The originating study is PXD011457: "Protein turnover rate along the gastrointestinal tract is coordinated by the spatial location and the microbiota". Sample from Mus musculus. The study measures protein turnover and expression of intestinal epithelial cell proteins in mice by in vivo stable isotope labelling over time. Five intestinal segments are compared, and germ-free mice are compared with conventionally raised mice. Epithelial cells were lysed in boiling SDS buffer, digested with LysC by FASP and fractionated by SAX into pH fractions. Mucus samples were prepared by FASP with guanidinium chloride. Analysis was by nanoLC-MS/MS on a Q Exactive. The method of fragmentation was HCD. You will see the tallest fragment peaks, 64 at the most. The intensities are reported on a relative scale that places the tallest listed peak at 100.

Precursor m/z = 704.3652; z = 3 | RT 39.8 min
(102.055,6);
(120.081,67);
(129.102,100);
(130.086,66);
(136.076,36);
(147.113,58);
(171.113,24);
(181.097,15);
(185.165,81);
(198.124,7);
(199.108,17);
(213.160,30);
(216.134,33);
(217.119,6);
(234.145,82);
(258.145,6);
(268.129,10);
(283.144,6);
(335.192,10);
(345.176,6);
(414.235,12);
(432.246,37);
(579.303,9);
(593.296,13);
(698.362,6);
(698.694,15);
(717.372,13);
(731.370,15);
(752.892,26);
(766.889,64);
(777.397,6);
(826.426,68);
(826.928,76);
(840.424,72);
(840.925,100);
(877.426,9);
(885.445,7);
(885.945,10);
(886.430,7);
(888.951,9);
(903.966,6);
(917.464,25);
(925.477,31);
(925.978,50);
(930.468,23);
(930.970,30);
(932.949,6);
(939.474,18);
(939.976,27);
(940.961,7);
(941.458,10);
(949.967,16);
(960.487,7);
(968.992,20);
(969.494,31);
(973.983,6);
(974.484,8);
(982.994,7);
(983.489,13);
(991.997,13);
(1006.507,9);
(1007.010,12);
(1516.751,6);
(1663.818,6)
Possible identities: {"VLESEEGRREYLAFPTSK": "99%"}
Calculated mass: 2110.0695 Da
Precursor error: +2.0 ppm
Cleavages seen: 10 of 17
Organism: Mus musculus
Order not shown by the fragments: S4-E10, Y11-L12
Peak labels: 102.06: Imm-E | 120.08: Imm-F | 129.10: y1-H2O | 130.09: y1-NH3 | 136.08: Imm-Y | 147.11: y1 | 171.11: int PT-CO | 181.10: int PT-H2O | 185.17: a2 | 199.11: int PT | 213.16: b2 | 216.13: y2-H2O | 217.12: y2-NH3 | 234.15: y2 | 335.19: y3 | 414.24: y4-H2O | 432.25: y4 | 593.30: b10++ | 698.36: p-H2O+++ | 698.69: p-NH3+++ | 731.37: b12++ | 766.89: b13++ | 840.42: b14++ | 840.93: b14++ M+1 | 885.45: y15++ | 885.95: y15++ M+1 | 888.95: b15++ | 930.47: b16-H2O++ | 930.97: b16-H2O++ M+1 | 939.47: b16++ | 939.98: b16++ M+1 | 940.96: y16-H2O++ | 941.46: y16-NH3++ | 949.97: y16++ | 973.98: b17-H2O++ | 974.48: b17-NH3++ | 982.99: b17++ | 983.49: b17++ M+1 | 1006.51: y17++ | 1007.01: y17++ M+1